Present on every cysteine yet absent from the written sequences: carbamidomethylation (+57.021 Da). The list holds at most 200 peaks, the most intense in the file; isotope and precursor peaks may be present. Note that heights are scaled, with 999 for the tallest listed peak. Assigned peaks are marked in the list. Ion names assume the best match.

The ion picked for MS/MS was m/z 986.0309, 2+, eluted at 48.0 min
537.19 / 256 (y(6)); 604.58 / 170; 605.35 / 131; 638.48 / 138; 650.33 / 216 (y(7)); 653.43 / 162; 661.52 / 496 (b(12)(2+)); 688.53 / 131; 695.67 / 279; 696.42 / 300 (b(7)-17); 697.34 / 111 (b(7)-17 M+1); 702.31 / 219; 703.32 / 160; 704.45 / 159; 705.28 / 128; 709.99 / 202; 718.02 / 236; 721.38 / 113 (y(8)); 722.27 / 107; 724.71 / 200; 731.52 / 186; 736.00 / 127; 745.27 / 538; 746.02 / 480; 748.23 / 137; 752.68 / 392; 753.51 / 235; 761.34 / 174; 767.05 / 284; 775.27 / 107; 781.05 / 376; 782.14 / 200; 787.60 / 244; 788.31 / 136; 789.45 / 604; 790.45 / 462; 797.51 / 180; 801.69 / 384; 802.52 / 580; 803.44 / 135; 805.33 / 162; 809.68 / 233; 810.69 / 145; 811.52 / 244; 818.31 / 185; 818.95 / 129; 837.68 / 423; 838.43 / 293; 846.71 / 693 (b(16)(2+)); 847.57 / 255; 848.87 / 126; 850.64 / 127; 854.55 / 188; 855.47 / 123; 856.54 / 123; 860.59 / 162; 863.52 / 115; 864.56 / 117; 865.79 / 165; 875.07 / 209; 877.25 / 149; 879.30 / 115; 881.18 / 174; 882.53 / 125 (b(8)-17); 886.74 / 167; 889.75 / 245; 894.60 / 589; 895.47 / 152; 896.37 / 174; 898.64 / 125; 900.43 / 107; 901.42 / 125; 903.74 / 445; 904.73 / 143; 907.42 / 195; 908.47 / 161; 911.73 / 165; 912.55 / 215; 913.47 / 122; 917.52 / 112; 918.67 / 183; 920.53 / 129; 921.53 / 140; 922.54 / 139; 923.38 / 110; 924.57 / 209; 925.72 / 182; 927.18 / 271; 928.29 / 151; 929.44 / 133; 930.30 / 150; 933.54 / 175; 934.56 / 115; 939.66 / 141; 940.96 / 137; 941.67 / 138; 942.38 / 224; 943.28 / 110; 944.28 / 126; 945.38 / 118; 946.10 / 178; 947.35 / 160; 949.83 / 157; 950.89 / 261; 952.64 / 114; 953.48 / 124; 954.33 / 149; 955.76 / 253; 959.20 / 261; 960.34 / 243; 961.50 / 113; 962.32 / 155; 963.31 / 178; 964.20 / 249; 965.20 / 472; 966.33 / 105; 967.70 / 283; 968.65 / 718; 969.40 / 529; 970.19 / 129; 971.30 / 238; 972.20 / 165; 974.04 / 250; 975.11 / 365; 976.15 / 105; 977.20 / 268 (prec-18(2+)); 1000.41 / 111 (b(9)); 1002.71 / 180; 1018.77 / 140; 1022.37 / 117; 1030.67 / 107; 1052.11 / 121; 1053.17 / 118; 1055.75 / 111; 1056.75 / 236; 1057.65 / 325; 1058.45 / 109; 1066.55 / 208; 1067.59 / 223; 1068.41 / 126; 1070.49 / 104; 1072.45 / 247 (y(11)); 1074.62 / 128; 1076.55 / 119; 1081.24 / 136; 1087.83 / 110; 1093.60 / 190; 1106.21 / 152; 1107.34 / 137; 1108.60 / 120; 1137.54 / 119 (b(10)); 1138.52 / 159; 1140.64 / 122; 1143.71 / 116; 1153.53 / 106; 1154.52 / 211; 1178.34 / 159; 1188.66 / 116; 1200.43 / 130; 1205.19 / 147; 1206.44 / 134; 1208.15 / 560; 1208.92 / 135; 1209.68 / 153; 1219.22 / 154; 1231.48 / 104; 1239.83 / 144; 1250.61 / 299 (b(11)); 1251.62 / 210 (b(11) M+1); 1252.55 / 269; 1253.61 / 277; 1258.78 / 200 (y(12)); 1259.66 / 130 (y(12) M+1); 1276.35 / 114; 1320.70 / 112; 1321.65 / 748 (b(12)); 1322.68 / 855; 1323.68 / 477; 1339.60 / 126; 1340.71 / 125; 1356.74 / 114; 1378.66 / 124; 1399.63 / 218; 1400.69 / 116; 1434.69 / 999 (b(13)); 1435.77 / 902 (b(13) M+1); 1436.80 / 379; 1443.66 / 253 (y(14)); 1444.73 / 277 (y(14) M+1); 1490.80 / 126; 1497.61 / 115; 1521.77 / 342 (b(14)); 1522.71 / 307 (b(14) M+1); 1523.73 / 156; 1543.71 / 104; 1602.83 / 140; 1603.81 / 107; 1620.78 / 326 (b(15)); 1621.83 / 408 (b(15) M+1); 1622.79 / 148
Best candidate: LPAFVGQWTHLALSVAGGF (99%)
Calculated monoisotopic mass: 1970.0414 Da
Error: +3.0 ppm
Backbone bonds with an ion: 11 of 18
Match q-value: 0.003
Protein's organism: Homo sapiens
Precursor neutral mass: 1970.047 Da
Termini: one end was not made by the enzyme
Residues the ladder does not order: L1-V5, G6-Q7, G17-F19

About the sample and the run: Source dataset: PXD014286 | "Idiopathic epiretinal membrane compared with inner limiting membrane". This one is from Homo sapiens. Sample conditions: material: epiretinal membrane; clinical group: idiopathic epiretinal membrane. Cleavage enzyme: trypsin. The measurements used Orbitrap Fusion as the mass spectrometer and CID for fragmentation. The fragment scans are low resolution (about ±0.5 m/z).